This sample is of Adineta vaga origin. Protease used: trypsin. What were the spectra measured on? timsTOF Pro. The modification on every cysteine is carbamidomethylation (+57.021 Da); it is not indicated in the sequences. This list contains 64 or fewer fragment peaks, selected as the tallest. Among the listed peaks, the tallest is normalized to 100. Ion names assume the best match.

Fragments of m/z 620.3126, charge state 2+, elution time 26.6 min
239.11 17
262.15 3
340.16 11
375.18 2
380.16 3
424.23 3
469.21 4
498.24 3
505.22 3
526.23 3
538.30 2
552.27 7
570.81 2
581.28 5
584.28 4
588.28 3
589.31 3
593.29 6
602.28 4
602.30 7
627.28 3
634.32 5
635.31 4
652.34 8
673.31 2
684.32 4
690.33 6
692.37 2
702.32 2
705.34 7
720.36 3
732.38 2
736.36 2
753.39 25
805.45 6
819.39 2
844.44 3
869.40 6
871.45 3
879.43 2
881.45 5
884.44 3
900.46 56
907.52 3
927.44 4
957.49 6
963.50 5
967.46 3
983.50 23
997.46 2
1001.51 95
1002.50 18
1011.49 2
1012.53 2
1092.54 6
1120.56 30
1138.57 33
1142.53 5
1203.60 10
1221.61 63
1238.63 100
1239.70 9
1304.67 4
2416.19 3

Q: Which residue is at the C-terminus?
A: R (arginine).

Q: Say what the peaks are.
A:
| m/z | ion |
|---|---|
| 262.15 | y2 |
| 538.30 | y4 |
| 652.34 | y5 |
| 753.39 | y6 |
| 900.46 | y7 |
| 1001.51 | y8 |
| 1138.57 | y9 |
| 239.11 | b2 |
| 340.16 | b3 |
| 588.28 | b5 |
| 702.32 | b6 |
| 635.31 | y5-NH3 |
| 736.36 | y6-NH3 |
| 983.50 | y8-H2O |
| 1120.56 | y9-H2O |
| 684.32 | b6-H2O |
| 526.23 | int(FTNY) |

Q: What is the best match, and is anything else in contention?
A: THTFTNYLSR
ID confidence: high, 99%